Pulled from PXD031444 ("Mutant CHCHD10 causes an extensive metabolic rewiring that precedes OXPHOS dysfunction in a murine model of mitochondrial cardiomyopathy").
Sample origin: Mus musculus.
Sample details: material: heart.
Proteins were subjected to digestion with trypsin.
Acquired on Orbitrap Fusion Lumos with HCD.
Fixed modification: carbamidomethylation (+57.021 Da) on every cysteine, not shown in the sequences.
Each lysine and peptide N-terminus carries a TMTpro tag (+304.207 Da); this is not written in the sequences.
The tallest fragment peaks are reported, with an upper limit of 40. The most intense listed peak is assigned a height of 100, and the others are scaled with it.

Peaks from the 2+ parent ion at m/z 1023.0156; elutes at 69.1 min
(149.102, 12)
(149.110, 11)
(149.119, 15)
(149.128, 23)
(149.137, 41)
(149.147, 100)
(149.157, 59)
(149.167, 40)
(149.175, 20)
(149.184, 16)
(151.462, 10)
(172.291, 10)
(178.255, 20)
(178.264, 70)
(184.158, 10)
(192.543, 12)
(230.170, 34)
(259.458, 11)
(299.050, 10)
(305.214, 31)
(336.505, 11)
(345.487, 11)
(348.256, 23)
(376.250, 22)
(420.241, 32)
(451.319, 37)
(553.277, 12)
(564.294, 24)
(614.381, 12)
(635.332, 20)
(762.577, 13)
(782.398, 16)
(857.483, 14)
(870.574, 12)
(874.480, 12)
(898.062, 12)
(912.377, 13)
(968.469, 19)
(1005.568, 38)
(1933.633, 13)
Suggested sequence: DGSAFGEYGGWYK
Reliability: confident
Formula: C83[13C]14H135N17[15N]4O27 | Calculated monoisotopic mass: 2044.0187 Da | Intensity explained: 22% | Backbone bonds with an ion: 8 of 12 | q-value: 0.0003 | Protein: Kinesin light chain 1 (Klc1, O88447) | Location: 441-453 | Measured neutral mass: 2044.017 Da | Order not fixed by the main ion series: G2-S3, G6-E7, Y8-G9, G10-W11
Ion assignments:
(149.102, 12) ?
(149.110, 11) ?
(149.119, 15) ?
(149.128, 23) ?
(149.137, 41) ?
(149.147, 100) ?
(149.157, 59) ?
(149.167, 40) ?
(149.175, 20) ?
(149.184, 16) ?
(151.462, 10) ?
(172.291, 10) ?
(178.255, 20) ?
(178.264, 70) ?
(184.158, 10) ?
(192.543, 12) ?
(230.170, 34) ?
(259.458, 11) ?
(299.050, 10) ?
(305.214, 31) tag ion
(336.505, 11) ?
(345.487, 11) ?
(348.256, 23) ?
(376.250, 22) ?
(420.241, 32) b1
(451.319, 37) y1
(553.277, 12) ?
(564.294, 24) b3
(614.381, 12) y2
(635.332, 20) b4
(762.577, 13) ?
(782.398, 16) b5
(857.483, 14) y4
(870.574, 12) ?
(874.480, 12) ?
(898.062, 12) ?
(912.377, 13) ?
(968.469, 19) b7
(1005.568, 38) ?
(1933.633, 13) ?